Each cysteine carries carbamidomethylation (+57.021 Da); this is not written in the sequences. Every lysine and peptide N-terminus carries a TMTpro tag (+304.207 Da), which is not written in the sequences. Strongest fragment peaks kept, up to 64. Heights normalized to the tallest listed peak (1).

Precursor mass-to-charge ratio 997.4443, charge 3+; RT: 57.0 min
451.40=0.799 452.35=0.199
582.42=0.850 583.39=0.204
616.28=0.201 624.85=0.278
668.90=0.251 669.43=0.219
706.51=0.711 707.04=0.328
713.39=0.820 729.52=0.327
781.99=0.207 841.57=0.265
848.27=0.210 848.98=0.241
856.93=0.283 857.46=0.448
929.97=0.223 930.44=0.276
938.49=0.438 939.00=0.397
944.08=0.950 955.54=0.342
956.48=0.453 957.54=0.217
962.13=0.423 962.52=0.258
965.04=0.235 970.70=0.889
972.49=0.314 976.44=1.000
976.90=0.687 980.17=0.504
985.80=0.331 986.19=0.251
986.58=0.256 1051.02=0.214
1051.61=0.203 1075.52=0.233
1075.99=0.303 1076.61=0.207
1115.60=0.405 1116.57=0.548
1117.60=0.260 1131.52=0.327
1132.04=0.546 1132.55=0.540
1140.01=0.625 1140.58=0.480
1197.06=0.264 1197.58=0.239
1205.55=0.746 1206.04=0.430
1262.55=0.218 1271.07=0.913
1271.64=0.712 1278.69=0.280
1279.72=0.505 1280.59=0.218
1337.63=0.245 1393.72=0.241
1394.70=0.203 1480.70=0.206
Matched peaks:
m/z 451.40: y1
m/z 729.52: y3
m/z 848.27: b14^2+
m/z 857.46: y4
m/z 929.97: b15^2+
m/z 962.52: a6
m/z 972.49: y5
m/z 1131.52: b18^2+
m/z 1132.55: y6
m/z 1197.06: b19^2+
m/z 1279.72: y20^2+
Putative IDs:
- QHMDSSTSAASSSNYCN[Deamidated]QMM[Oxidation]K [leaning, 75%]
- QHMDSSTSAASSSNYCNQ[Deamidated]M[Oxidation]MK [doubtful, 10%]
Neutral mass: 2989.311 Da

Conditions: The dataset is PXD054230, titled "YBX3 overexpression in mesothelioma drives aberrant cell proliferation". The sample was obtained from Homo sapiens. The sample: material: cultured cells; extract: OOPS interface (RNA-bound proteins); mixed conditions: mesothelioma patient-derived cell lines 7T, 8T, 13T and healthy primary control cells. Digestion was done with trypsin. Run on Orbitrap Fusion Lumos, fragmented with CID. Low-resolution MS/MS; allow 0.5 m/z on fragment masses.